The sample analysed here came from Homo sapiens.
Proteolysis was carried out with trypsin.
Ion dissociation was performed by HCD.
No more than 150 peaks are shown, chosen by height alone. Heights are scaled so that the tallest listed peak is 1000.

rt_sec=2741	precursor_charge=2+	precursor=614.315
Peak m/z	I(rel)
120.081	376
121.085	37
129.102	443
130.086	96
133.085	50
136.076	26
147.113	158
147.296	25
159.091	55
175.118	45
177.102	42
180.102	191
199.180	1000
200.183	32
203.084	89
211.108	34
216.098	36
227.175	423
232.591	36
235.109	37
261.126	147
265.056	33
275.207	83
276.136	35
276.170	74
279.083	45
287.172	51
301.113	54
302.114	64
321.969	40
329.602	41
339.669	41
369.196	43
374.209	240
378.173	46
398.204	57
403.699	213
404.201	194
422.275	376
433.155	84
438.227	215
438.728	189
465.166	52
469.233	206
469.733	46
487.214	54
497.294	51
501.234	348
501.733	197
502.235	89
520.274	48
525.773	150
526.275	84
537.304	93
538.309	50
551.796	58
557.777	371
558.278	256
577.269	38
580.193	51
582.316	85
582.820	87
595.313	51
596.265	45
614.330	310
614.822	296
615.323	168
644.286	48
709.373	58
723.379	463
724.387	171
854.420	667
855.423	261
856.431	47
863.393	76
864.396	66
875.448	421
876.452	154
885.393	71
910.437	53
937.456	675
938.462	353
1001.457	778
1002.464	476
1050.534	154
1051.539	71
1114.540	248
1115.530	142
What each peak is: y1+ +K at 147.113; y2+ +K at 275.207; y3+ +F at 422.275; y4+ +D at 537.304; y5+ +W at 723.379; y6+ +M at 854.420; y7+ +M[+15.9949] at 1001.457; y7++ at 501.234; y8+ +L at 1114.540; y8++ at 557.777; b2+ +IL at 227.175; b3+ +M[+15.9949] at 374.209; y1-H2O+ at 129.102; y1-NH3+ at 130.086; y4-NH3+ at 520.274; y7-CH4SO+ at 937.456; y7-CH4SO++ at 469.233; y8-CH4SO++ at 525.773; a2+ at 199.180; precursor-CH4SO++ at 582.316; internal LM[+15.9949] at 261.126; internal FK at 276.170; internal M[+15.9949]M at 279.083; internal WD at 302.114; internal MWD at 433.155; Imm-F at 120.081; Imm-W at 159.091; Imm-F 13C at 121.085; a2+ 13C at 200.183; y7-CH4SO++ 13C at 469.733; y7++ 13C at 501.733; y7++ 13C2 at 502.235; y8-CH4SO++ 13C at 526.275; y4+ 13C at 538.309; y8++ 13C at 558.278; precursor-CH4SO++ 13C at 582.820; y5+ 13C at 724.387; y6+ 13C at 855.423; y6+ 13C2 at 856.431; y7-CH4SO+ 13C at 938.462; y7+ 13C at 1002.464
Peptide call: ILM[+15.9949]MWDFKK, probability 99%
Mods: oxidation on M3
Intensity explained: 70%
Precursor neutral mass: 1226.615 Da
Order taken from the database: none